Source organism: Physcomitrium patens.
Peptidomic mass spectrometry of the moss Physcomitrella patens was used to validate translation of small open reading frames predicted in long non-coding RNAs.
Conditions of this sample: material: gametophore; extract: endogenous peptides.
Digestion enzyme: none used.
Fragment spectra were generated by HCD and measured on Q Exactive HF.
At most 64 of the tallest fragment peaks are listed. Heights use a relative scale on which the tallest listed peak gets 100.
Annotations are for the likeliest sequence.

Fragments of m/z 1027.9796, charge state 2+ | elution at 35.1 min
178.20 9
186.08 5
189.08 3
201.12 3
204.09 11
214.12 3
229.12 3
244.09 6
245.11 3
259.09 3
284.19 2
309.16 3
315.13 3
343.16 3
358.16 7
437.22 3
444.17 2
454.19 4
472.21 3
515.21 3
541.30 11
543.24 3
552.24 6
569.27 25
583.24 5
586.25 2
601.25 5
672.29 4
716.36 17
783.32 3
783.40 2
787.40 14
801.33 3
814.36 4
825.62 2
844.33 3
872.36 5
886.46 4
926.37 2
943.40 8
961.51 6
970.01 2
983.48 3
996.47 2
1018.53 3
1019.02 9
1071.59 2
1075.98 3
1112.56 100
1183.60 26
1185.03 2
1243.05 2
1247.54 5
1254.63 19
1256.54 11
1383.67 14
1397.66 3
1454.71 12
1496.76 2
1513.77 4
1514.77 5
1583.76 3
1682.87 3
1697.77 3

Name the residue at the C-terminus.
Arginine, written R.

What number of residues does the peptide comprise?
Its length is 19 residues.

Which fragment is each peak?
716.36 is y6; 787.40 is y7 +A; 886.46 is y8 +V; 1112.56 is y10 +PE; 1183.60 is y11 +A; 1254.63 is y12 +A; 1383.67 is y13 +E; 1454.71 is y14 +A; 1583.76 is y15 +E; 259.09 is b2 +EE; 358.16 is b3 +V; 472.21 is b4 +N; 601.25 is b5 +E; 672.29 is b6 +A; 801.33 is b7 +E; 872.36 is b8 +A; 943.40 is b9 +A; 454.19 is b4-H2O; 583.24 is b5-H2O; 783.32 is b7-H2O; 926.37 is b9-NH3; 201.12 is internal EV-CO; 214.12 is internal VN; 229.12 is internal EV; 315.13 is internal NEA; 343.16 is internal EVN; 444.17 is internal NEAE

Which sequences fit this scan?
EEVNEAEAAPEVAPEVESR (99%)
Likely co-fragmented peptide: DQKPDAKEAPKGFTPPTLN, charge 2, m/z 1027.53; its peaks: 244.09 is b2; 541.30 is y5; 783.40 is b7; 983.48 is b9; 1071.59 is y10; 1513.77 is b14; 1682.87 is y16